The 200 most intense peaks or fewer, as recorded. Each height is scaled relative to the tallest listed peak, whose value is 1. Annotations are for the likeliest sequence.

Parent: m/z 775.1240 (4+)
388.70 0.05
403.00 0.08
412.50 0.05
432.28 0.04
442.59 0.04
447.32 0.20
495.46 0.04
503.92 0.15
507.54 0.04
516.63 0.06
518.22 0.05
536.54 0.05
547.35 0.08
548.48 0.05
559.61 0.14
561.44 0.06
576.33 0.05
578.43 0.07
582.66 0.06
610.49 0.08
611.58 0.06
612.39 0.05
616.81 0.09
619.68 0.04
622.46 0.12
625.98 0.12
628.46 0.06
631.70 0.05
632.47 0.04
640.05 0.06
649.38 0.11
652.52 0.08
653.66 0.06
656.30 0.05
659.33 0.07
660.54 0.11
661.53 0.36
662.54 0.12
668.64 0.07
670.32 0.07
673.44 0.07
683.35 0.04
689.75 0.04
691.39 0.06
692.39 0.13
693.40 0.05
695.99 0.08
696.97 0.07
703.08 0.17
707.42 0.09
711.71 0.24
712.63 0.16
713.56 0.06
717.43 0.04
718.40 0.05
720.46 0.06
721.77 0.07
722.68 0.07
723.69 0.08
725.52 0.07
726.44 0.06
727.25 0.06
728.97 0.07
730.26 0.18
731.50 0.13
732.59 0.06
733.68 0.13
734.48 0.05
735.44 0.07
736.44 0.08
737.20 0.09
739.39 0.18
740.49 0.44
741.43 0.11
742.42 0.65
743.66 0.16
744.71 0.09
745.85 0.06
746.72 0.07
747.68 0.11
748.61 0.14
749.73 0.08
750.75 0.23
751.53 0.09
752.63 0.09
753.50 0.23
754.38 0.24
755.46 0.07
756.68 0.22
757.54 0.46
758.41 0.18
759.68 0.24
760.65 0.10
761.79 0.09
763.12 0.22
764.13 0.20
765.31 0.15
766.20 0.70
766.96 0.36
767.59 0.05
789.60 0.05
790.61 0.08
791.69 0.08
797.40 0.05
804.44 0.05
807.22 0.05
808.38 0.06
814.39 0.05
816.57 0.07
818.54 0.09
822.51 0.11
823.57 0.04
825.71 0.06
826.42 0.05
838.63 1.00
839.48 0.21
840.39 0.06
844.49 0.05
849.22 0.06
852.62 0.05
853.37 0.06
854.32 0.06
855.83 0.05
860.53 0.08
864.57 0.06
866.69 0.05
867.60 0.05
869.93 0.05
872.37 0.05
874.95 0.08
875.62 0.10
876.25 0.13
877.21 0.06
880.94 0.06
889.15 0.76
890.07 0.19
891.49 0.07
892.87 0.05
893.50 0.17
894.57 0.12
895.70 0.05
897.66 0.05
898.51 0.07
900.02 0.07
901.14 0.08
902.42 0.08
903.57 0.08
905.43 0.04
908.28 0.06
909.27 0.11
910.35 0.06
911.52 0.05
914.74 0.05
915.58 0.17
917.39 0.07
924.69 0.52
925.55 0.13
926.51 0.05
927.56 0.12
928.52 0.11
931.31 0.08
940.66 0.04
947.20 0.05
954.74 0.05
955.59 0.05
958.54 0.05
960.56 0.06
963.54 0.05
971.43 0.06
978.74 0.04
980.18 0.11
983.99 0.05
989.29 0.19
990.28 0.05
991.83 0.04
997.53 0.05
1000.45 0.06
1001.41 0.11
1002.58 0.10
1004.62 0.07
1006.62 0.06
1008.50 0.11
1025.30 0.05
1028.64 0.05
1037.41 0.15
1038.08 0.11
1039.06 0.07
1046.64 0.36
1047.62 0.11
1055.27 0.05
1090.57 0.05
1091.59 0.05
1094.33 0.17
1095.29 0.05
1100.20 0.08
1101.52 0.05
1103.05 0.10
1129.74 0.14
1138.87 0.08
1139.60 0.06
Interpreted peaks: y6 at 717.43, y14²⁺ at 838.63, y16²⁺ +AT at 924.69, y18²⁺ +DE at 1046.64, y19²⁺ +L at 1103.05, b8 at 822.51, b9 +A at 893.50, b9²⁺ at 447.32, b10 +L at 1006.62, b10²⁺ at 503.92, b12²⁺ +DE at 625.98, b13²⁺ or y11²⁺ at 661.53, y15²⁺ or b17²⁺ at 889.15, b8 isotope at 823.57, b9 isotope at 894.57
Top candidate: HAEVGQSIALDEATPEQTYRPSEPDQTK (confident, 99%)
Error: +1.1 ppm
Explained intensity: 19%
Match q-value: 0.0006
Order not fixed by the main ion series: H1-I8, D11-E12, A13-T14, P15-S22, E23-K28

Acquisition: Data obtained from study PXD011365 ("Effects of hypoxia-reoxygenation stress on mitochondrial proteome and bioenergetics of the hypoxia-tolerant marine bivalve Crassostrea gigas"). Sample species: Magallana gigas. The digestion used trypsin. Fragment masses are of low resolution, good to about 0.5 m/z.